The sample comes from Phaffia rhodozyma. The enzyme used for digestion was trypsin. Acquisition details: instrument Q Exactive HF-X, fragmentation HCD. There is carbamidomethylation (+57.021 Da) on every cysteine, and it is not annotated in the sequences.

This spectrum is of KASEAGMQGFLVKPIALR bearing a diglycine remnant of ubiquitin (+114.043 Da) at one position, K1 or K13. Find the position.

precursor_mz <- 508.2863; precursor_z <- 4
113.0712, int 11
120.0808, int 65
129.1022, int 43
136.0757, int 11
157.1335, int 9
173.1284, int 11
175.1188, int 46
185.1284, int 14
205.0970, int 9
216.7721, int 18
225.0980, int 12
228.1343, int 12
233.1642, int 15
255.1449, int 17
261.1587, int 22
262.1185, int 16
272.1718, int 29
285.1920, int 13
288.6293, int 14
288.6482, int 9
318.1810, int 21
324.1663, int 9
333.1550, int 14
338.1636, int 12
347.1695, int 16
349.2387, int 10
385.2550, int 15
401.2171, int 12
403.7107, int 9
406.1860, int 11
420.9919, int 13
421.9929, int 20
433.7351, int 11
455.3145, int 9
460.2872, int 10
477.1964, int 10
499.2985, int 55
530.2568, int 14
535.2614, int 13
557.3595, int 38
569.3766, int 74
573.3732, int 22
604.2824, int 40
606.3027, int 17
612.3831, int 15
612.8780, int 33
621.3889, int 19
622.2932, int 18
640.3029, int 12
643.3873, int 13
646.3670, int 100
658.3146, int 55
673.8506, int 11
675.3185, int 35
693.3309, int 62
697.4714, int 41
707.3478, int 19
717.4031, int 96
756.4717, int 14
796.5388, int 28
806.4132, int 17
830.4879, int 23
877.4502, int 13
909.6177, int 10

For y10^2+ at 557.3595, b6 at 658.3146 and y6 at 697.4714, K1 gives a match and placement on K13 gives none. Position of the modification: K1. Written out: K[GG]ASEAGMQGFLVKPIALR.

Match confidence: high, 99%
Labelled peaks: imm. F = 120.0808, y1 = 175.1188, y6^3+ = 233.1642, y5^2+ = 285.1920, int(GFL) = 318.1810, int(QGF) = 333.1550, y6^2+ = 349.2387, b3 = 401.2171, y8^2+ = 455.3145, b4 = 530.2568, y10^2+ = 557.3595, y5 = 569.3766, y11-NH3^2+ = 612.8780, y11^2+ = 621.3889, b6-H2O = 640.3029, b6 = 658.3146, y6 = 697.4714, y7 = 796.5388, y8 = 909.6177
Further peaks fit a co-eluting peptide: SHGGPVSALAFNIPR/3 at m/z 508.28, with b2 = 225.0980, y2 = 272.1718, y3 = 385.2550, y4 = 499.2985, b6 = 535.2614, b7 = 622.2932, y5 = 646.3670, b8 = 693.3309, y6 = 717.4031, b9 = 806.4132, y7 = 830.4879, b10 = 877.4502